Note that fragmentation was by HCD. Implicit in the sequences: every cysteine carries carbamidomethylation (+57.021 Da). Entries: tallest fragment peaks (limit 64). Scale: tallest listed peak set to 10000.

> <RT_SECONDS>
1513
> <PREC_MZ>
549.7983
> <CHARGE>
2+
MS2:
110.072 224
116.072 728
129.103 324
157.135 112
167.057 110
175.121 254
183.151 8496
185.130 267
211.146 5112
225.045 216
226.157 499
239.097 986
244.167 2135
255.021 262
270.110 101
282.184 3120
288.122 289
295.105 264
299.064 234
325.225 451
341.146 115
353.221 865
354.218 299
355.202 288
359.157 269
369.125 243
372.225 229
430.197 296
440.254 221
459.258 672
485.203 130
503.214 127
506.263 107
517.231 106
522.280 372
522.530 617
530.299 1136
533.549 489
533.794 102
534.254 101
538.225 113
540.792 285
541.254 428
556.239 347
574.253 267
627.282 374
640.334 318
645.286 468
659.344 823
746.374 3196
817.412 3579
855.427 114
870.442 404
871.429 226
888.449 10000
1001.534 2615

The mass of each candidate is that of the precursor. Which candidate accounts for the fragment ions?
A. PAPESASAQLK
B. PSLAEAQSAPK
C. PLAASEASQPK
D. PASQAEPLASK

It is C, PLAASEASQPK.

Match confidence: 99%
Peak annotations: [(888.45, "y9"), (183.15, "a2"), (211.15, "b2"), (817.41, "y8"), (746.37, "y7"), (282.18, "b3"), (1001.53, "y10"), (244.17, "y2"), (530.30, "y5"), (353.22, "b4"), (659.34, "y6"), (459.26, "y4"), (226.16, "y2-H2O"), (325.23, "a4"), (870.44, "y9-H2O"), (129.10, "y1-H2O"), (640.33, "b7"), (354.22, "y3-H2O"), (288.12, "int ASE"), (355.20, "y3-NH3"), (540.79, "prec-H2O 2+"), (359.16, "int AASE"), (185.13, "int LA"), (372.23, "y3"), (871.43, "y9-NH3"), (440.25, "b5"), (855.43, "b9"), (157.14, "int LA-CO"), (270.11, "int ASE-H2O")]